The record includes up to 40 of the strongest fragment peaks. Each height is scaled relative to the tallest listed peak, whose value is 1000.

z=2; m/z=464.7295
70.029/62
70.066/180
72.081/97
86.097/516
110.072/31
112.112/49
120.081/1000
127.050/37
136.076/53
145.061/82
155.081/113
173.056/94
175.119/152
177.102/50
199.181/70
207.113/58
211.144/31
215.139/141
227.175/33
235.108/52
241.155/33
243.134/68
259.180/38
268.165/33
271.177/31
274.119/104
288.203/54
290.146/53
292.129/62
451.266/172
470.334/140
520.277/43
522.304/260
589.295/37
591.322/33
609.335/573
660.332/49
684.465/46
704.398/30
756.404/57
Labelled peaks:
175.119 y1+
288.203 y2+
451.266 y3+
522.304 y4+
609.335 y5+
756.404 y6+
173.056 b2+
271.177 y2-NH3+
591.322 y5-H2O+
145.061 a2+
292.129 a3+
207.113 int FS-CO
235.108 int FS
86.097 imm L/I
120.081 imm F
136.076 imm Y
Proposed sequence: N[Deamidated]GFSAYLR (confident, 98%)
Mods: deamidation on N1
Monoisotopic mass: 927.4450 Da
Error: -0.6 ppm
Intensity explained: 67%
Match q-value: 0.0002
From protein: Slr1263 protein (slr1263, P73803)
Protein positions: 219-226
Protein's organism: Synechocystis sp.
Precursor neutral mass: 927.444 Da
Residues whose order the peaks leave open: N1-G2

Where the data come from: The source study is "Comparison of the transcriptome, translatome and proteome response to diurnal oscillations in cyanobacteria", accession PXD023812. The sample was obtained from Synechocystis sp. PCC 6803 substr. GT-I. Digestion enzyme: trypsin. Recorded with HCD fragmentation (instrument: Q Exactive HF).